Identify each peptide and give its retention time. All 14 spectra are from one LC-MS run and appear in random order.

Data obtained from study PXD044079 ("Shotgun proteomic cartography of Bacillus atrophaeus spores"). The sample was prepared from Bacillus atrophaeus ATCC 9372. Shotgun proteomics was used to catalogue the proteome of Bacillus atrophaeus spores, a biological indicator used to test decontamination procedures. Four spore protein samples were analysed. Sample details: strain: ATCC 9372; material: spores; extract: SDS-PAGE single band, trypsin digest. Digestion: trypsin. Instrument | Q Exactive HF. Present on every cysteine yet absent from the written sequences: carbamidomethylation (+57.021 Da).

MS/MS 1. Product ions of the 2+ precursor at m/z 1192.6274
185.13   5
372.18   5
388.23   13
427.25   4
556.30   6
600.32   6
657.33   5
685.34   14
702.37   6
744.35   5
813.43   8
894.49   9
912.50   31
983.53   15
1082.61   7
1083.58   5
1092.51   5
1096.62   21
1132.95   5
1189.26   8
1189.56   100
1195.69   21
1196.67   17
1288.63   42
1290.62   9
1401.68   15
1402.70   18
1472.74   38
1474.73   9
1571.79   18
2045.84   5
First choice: ALLEEEKVAIVPGSGFGSPDNVR, high
Peaks accounted for: b2 = 185.13 | int(LEE) = 372.18 | y3 = 388.23 | b4 = 427.25 | b5 = 556.30 | b6 = 685.34 | b7 = 813.43 | b8-H2O = 894.49 | b8 = 912.50 | y11 = 1092.51 | b10 = 1096.62 | y12 = 1189.56 | b11 = 1195.69 | y13 = 1288.63 | y15 = 1472.74
Recorded at 97.1 min

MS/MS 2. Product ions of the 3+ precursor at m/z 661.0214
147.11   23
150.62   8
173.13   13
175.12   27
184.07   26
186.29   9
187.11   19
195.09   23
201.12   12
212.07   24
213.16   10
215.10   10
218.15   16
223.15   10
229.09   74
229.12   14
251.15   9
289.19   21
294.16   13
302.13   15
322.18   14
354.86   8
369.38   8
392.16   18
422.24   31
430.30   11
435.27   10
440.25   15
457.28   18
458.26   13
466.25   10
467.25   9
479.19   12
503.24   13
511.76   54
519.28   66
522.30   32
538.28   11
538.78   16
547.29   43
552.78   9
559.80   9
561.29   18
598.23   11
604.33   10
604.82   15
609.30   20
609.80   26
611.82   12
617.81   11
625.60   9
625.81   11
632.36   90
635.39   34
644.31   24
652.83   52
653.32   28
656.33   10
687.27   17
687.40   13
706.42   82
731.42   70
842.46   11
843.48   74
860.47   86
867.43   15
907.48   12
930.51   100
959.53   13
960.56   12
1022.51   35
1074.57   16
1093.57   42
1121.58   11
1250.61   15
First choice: KTDKLTGYDVEVITEAAK, high
Peaks accounted for: y1 = 147.11 | y2-NH3 = 201.12 | y2 = 218.15 | y3 = 289.19 | int(TEA) = 302.13 | b9-NH3++ = 503.24 | b9++ = 511.76 | y5 = 519.28 | b10-NH3++ = 552.78 | b10++ = 561.29 | b11++ = 625.81 | y6 = 632.36 | b6 = 687.40 | y7 = 731.42 | y8-H2O = 842.46 | y8 = 860.47 | b8 = 907.48 | y9 = 959.53 | b9 = 1022.51 | y10 = 1074.57 | b10 = 1121.58 | b11 = 1250.61
Recorded at 73.0 min

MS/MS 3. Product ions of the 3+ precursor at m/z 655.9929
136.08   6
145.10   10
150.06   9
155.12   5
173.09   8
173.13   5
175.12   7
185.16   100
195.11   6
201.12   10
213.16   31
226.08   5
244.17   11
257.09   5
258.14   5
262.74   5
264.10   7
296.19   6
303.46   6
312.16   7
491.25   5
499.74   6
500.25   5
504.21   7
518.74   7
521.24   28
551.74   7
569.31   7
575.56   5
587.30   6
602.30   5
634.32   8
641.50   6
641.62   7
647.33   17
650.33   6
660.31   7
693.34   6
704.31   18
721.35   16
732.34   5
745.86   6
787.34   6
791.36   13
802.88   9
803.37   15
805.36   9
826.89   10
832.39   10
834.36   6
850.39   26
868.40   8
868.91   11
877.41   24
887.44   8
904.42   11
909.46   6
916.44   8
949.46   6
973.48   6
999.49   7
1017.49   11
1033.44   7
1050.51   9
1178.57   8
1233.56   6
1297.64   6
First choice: LVTACDKQTVESIKENM, high
Peaks accounted for: int(TA-CO) = 145.10 | y1 = 150.06 | int(TA) = 173.09 | int(VT-CO) = 173.13 | a2 = 185.16 | int(VT) = 201.12 | b2 = 213.16 | int(KE) = 258.14 | y2 = 264.10 | b3-H2O = 296.19 | b9-H2O++ = 500.25 | y4-NH3 = 504.21 | y4 = 521.24 | y5 = 634.32 | b6 = 660.31 | y6 = 721.35 | y13++ = 791.36 | y14++ = 826.89 | y7-H2O = 832.39 | y7 = 850.39 | y15-H2O++ = 868.40 | y15-NH3++ = 868.91 | y15++ = 877.41 | b8 = 916.44 | y8 = 949.46 | b9-H2O = 999.49 | b9 = 1017.49 | y9 = 1050.51 | y10 = 1178.57
Recorded at 67.3 min

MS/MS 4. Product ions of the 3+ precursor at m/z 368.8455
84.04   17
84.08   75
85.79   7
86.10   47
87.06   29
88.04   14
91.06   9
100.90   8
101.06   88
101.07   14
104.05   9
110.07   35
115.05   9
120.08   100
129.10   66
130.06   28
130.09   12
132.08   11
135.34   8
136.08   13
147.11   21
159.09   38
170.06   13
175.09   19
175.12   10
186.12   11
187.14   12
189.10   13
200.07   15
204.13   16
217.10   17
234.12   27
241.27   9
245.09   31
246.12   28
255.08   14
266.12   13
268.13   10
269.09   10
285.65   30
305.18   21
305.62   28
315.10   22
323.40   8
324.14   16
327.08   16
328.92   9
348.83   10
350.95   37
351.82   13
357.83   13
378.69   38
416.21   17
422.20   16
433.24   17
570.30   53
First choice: NFSWHQTGK, high
Peaks accounted for: Q-NH3 immonium = 84.04 | K-NH3 immonium = 84.08 | a1 = 87.06 | Q immonium = 101.07 | H immonium = 110.07 | F immonium = 120.08 | y1-H2O = 129.10 | y1-NH3 = 130.09 | y1 = 147.11 | W immonium = 159.09 | y2-H2O = 186.12 | y2 = 204.13 | a2 = 234.12 | b2-NH3 = 245.09 | y5++ = 285.65 | y3 = 305.18 | y6++ = 378.69 | y4-NH3 = 416.21 | y7++ = 422.20 | y4 = 433.24 | y5 = 570.30
Recorded at 35.7 min

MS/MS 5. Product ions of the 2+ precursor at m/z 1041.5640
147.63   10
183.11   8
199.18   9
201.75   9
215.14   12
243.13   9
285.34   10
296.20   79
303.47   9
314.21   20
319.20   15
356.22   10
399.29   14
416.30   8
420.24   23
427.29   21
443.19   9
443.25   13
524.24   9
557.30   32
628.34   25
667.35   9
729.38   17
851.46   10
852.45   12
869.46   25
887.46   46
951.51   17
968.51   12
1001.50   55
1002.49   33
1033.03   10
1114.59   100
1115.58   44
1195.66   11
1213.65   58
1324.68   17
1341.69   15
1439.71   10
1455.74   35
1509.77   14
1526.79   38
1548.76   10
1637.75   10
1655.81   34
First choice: VTLIEANQVLNGTTAHTTAK, high
Peaks accounted for: b2-H2O = 183.11 | int(TL) = 215.14 | int(IE) = 243.13 | b3-H2O = 296.20 | b3 = 314.21 | y3 = 319.20 | int(LIE) = 356.22 | a4 = 399.29 | y4 = 420.24 | b4 = 427.29 | int(EANQ) = 443.19 | y5 = 557.30 | y6 = 628.34 | y7 = 729.38 | b8-H2O = 851.46 | b8-NH3 = 852.45 | b8 = 869.46 | y9 = 887.46 | b9-NH3 = 951.51 | b19++ = 968.51 | y10 = 1001.50 | parent-NH3++ = 1033.03 | y11 = 1114.59 | b11 = 1195.66 | y12 = 1213.65 | y13-NH3 = 1324.68 | y13 = 1341.69 | y14 = 1455.74 | y15-NH3 = 1509.77 | y15 = 1526.79 | y16 = 1655.81
Recorded at 78.1 min

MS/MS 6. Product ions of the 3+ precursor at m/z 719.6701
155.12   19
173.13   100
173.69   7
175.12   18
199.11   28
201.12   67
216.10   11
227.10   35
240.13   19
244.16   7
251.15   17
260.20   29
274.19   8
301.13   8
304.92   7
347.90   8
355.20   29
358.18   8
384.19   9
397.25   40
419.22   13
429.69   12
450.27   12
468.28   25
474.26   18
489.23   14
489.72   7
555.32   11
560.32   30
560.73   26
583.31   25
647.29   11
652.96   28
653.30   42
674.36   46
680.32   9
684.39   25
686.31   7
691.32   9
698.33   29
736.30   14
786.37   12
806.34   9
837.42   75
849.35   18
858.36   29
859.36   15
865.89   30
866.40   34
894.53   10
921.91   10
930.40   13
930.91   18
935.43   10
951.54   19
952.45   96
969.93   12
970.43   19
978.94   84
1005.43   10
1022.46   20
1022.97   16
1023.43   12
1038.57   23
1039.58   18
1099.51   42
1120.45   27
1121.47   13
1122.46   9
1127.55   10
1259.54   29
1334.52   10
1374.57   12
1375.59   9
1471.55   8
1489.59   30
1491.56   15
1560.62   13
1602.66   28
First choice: LSPEKIDDCFDYNYHLK, high
Peaks accounted for: a2 = 173.13 | int(PE-CO) = 199.11 | b2 = 201.12 | int(PE) = 227.10 | int(HL) = 251.15 | y2 = 260.20 | int(YH) = 301.13 | int(PEK) = 355.20 | y3 = 397.25 | y6++ = 419.22 | int(PEKI) = 468.28 | b5 = 555.32 | y4 = 560.32 | int(PEKID) = 583.31 | y15+++ = 652.96 | y15+++ isotope = 653.30 | y5 = 674.36 | int(PEKIDD) = 698.33 | y11-H2O++ = 736.30 | y6 = 837.42 | y13++ = 865.89 | y13++ isotope = 866.40 | y14-NH3++ = 921.91 | y14++ = 930.40 | y7-NH3 = 935.43 | y7 = 952.45 | y15-H2O++ = 969.93 | y15-NH3++ = 970.43 | y15++ = 978.94 | y16++ = 1022.46 | y8 = 1099.51 | y9 = 1259.54 | y10 = 1374.57 | y11 = 1489.59 | y12 = 1602.66
Apparently also in the isolation window: SGASVSGPIPLPTEK [z=2] - b3 = 216.10 | b6 = 489.23 | y6 = 684.39 | y9 = 951.54
Recorded at 79.2 min

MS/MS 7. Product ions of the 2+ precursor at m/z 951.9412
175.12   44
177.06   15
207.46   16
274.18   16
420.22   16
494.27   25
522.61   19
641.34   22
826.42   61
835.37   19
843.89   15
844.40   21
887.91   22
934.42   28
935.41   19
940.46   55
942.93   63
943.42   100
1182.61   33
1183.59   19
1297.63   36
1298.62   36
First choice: ESFNQDNKNGQFGYVR, high
Peaks accounted for: y1 = 175.12 | y2 = 274.18 | y3-NH3 = 420.22 | y4 = 494.27 | y5 = 641.34 | y7 = 826.42 | y14-NH3++ = 835.37 | y14++ = 843.89 | y14++ isotope = 844.40 | y8 = 940.46 | parent-H2O++ = 942.93 | parent-NH3++ = 943.42 | y10 = 1182.61 | y11 = 1297.63 | y11 isotope = 1298.62
Recorded at 53.0 min

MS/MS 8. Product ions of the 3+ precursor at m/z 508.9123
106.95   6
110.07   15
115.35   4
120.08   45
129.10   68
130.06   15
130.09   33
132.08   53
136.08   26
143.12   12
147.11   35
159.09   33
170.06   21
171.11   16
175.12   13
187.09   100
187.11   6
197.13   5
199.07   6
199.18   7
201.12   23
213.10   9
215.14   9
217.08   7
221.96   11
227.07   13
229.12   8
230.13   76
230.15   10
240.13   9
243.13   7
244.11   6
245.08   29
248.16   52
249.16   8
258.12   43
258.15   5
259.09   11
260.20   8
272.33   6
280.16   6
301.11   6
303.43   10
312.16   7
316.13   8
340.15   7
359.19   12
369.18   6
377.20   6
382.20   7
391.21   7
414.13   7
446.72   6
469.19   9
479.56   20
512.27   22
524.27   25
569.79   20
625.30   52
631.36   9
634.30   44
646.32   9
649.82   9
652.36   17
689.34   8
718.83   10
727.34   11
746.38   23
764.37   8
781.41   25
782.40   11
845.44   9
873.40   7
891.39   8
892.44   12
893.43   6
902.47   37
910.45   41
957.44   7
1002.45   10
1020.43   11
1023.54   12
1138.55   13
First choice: AWEDLEEKFETK, high
Peaks accounted for: F immonium = 120.08 | y1-H2O = 129.10 | y1-NH3 = 130.09 | y1 = 147.11 | W immonium = 159.09 | int(DL-CO) = 201.12 | int(LE-CO) = 215.14 | int(ED-CO) = 217.08 | int(ED-H2O) = 227.07 | int(DL) = 229.12 | a2 = 230.13 | y2-H2O = 230.15 | int(EK-H2O) = 240.13 | int(LE) = 243.13 | int(ED) = 245.08 | y2 = 248.16 | b2 = 258.12 | int(EK) = 258.15 | int(EE) = 259.09 | int(WE) = 316.13 | y3-H2O = 359.19 | y6-H2O++ = 382.20 | y6++ = 391.21 | y7-H2O++ = 446.72 | y8++ = 512.27 | y4 = 524.27 | y9++ = 569.79 | y10-H2O++ = 625.30 | y10++ = 634.30 | y5 = 652.36 | y11-NH3++ = 718.83 | y11++ = 727.34 | y6-NH3 = 764.37 | y6 = 781.41 | y7-H2O = 892.44 | y7-NH3 = 893.43 | y7 = 910.45 | y8 = 1023.54 | y9 = 1138.55
Recorded at 86.1 min

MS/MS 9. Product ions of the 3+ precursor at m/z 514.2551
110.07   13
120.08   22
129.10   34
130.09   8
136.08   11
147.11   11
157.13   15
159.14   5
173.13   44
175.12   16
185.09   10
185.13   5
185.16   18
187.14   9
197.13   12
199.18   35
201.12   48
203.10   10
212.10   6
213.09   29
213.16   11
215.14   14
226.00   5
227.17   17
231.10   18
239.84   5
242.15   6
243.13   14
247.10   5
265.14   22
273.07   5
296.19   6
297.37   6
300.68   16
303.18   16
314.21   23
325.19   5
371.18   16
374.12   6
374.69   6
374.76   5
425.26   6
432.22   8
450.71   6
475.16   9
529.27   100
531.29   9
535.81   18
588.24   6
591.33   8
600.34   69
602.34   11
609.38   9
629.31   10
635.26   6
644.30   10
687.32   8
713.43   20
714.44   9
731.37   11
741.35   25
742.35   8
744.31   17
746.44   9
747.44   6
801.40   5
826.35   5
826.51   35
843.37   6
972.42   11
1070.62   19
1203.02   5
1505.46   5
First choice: VLTEEDLPDPEQR, high
Peaks accounted for: y1 = 175.12 | a2 = 185.16 | b2 = 213.16 | y4++ = 265.14 | b3-H2O = 296.19 | y2 = 303.18 | b3 = 314.21 | y6++ = 371.18 | int(EED) = 374.12 | y3 = 432.22 | y4 = 529.27 | y5 = 644.30 | b6 = 687.32 | y6 = 741.35
Recorded at 75.4 min

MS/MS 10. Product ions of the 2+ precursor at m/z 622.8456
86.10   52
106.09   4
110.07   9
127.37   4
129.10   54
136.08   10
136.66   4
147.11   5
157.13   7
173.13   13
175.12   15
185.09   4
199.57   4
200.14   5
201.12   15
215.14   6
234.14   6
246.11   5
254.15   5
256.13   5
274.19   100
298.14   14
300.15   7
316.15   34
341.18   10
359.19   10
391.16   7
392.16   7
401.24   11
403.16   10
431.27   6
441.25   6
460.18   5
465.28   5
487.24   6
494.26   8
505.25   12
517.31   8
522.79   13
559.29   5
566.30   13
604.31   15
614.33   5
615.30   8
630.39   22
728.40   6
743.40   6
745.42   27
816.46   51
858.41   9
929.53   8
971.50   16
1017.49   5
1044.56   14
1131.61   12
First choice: LSDIADIKDVR, high
Peaks accounted for: L/I immonium = 86.10 | a2 = 173.13 | y1 = 175.12 | b2 = 201.12 | y2 = 274.19 | b3-H2O = 298.14 | int(DIA) = 300.15 | b3 = 316.15 | y8++ = 465.28 | y4 = 517.31 | y9++ = 522.79 | y10++ = 566.30 | parent-NH3++ = 614.33 | b6 = 615.30 | y5 = 630.39 | y6 = 745.42 | y7 = 816.46 | y8 = 929.53 | b9 = 971.50 | y9 = 1044.56 | y10 = 1131.61
Recorded at 61.4 min

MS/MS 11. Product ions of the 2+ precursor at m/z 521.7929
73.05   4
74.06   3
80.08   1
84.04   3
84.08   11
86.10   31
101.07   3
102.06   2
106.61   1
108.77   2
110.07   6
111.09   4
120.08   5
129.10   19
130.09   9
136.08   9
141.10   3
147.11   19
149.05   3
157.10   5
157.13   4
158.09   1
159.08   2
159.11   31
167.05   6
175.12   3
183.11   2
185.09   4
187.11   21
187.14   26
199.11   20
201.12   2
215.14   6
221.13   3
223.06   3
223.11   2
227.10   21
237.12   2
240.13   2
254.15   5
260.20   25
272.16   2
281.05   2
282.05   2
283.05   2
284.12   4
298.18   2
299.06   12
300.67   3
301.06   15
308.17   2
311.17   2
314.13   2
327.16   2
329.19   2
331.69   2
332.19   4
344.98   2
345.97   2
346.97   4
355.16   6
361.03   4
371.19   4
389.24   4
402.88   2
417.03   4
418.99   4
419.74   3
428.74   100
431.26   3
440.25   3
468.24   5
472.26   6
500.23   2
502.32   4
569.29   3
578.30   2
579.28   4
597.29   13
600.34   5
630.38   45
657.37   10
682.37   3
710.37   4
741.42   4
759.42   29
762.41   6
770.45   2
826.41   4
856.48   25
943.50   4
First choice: VSPEGALELK, high
Peaks accounted for: E-H2O immonium = 84.04 | K-NH3 immonium = 84.08 | L/I immonium = 86.10 | E immonium = 102.06 | y1-H2O = 129.10 | y1-NH3 = 130.09 | y1 = 147.11 | int(SP-CO) = 157.10 | a2 = 159.11 | int(SP) = 185.09 | b2 = 187.11 | int(PE-CO) = 199.11 | int(PE) = 227.10 | y2 = 260.20 | int(PEG) = 284.12 | int(SPE) = 314.13 | int(PEGA) = 355.16 | y3 = 389.24 | y8-H2O++ = 419.74 | y8++ = 428.74 | int(PEGAL) = 468.24 | y9++ = 472.26 | y4 = 502.32 | int(PEGALE) = 597.29 | y6 = 630.38 | y7-H2O = 741.42 | y7 = 759.42 | y8 = 856.48 | y9 = 943.50
Apparently also in the isolation window: LSALGPGGLTR [z=2] - y1 = 175.12 | b2 = 201.12 | b3 = 272.16 | y6 = 600.34 | y7 = 657.37 | y8 = 770.45
Recorded at 66.1 min

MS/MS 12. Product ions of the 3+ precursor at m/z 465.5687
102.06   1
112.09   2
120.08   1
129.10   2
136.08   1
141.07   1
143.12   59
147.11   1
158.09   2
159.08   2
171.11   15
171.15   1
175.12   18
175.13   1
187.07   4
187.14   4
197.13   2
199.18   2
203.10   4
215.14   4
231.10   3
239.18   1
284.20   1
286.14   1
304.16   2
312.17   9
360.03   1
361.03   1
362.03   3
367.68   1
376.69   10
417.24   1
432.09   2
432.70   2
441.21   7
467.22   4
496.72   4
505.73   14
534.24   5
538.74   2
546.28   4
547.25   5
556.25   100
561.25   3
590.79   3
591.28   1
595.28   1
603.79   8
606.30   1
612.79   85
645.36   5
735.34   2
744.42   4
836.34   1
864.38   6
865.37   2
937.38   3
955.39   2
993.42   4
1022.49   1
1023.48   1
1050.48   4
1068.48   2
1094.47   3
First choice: GLITEEERYER, high
Peaks accounted for: E immonium = 102.06 | R-NH3 immonium = 112.09 | Y immonium = 136.08 | a2 = 143.12 | y1-NH3 = 158.09 | b2 = 171.11 | y1 = 175.12 | int(IT-CO) = 187.14 | int(IT-H2O) = 197.13 | int(TE-CO) = 203.10 | int(IT) = 215.14 | int(TE) = 231.10 | b3 = 284.20 | y2 = 304.16 | y4++ = 312.17 | y5-H2O++ = 367.68 | y5++ = 376.69 | y6-NH3++ = 432.70 | y6++ = 441.21 | y3 = 467.22 | y7-H2O++ = 496.72 | y7++ = 505.73 | y8-H2O++ = 547.25 | y8++ = 556.25 | y9-H2O++ = 603.79 | y4-NH3 = 606.30 | y9++ = 612.79 | y5-NH3 = 735.34 | y6-NH3 = 864.38 | y7-NH3 = 993.42 | y8-NH3 = 1094.47
Apparently also in the isolation window: GEVVEELR [z=2] - b2 = 187.07 | b3 = 286.14 | y3 = 417.24 | y4 = 546.28 | y6 = 744.42
Recorded at 48.8 min

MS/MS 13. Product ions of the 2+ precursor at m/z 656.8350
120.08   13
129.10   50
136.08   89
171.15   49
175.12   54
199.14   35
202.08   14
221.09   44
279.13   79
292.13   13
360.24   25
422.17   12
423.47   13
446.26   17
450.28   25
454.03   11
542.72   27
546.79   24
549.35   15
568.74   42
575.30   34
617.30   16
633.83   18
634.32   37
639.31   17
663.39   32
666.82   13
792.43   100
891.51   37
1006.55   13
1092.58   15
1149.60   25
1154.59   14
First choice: YGSNVENVFKR, high
Peaks accounted for: F immonium = 120.08 | Y immonium = 136.08 | y1 = 175.12 | int(SN) = 202.08 | b2 = 221.09 | b4 = 422.17 | y7++ = 446.26 | y3 = 450.28 | y9++ = 546.79 | y4 = 549.35 | y10++ = 575.30 | y5 = 663.39 | y6 = 792.43 | y7 = 891.51 | y9 = 1092.58 | y10 = 1149.60
Recorded at 52.8 min

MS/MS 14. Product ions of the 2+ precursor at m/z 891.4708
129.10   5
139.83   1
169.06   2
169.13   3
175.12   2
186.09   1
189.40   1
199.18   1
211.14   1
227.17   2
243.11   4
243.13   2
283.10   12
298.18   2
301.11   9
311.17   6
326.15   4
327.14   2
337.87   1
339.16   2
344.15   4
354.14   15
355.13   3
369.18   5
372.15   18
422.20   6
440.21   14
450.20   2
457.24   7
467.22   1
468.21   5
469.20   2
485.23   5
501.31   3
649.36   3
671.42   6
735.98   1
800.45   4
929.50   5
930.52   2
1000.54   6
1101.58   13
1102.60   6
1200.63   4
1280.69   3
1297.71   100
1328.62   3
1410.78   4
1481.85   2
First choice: EGNALPVTAEEGINVIR, high
Peaks accounted for: b2-H2O = 169.06 | y1 = 175.12 | int(NA) = 186.09 | int(LP) = 211.14 | int(GNA) = 243.11 | b3-H2O = 283.10 | int(PVT) = 298.18 | b3 = 301.11 | a4 = 344.15 | b4-H2O = 354.14 | b4-NH3 = 355.13 | b4 = 372.15 | a5 = 457.24 | b5-H2O = 467.22 | b5-NH3 = 468.21 | b5 = 485.23 | y4 = 501.31 | y12++ = 649.36 | y6 = 671.42 | y7 = 800.45 | y8 = 929.50 | y9 = 1000.54 | y10 = 1101.58 | y12-NH3 = 1280.69 | y12 = 1297.71 | y13 = 1410.78
Recorded at 99.0 min